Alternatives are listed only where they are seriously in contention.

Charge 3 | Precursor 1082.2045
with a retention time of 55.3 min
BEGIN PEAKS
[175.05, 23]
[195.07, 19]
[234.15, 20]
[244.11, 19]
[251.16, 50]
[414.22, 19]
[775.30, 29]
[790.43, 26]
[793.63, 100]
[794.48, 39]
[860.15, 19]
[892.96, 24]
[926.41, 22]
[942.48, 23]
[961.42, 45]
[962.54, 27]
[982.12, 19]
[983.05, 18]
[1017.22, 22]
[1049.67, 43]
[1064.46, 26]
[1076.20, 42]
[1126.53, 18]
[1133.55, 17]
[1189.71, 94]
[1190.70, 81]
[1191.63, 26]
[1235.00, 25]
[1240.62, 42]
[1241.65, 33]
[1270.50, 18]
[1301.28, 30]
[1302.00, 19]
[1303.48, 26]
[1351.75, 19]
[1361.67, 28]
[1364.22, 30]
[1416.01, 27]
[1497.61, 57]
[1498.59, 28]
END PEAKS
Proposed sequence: unidentified
Neutral mass: 3243.592 Da

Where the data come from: Proteins were digested with trypsin. Instrument: Orbitrap Fusion, HCD. The fragment scans are low resolution (about ±0.5 m/z).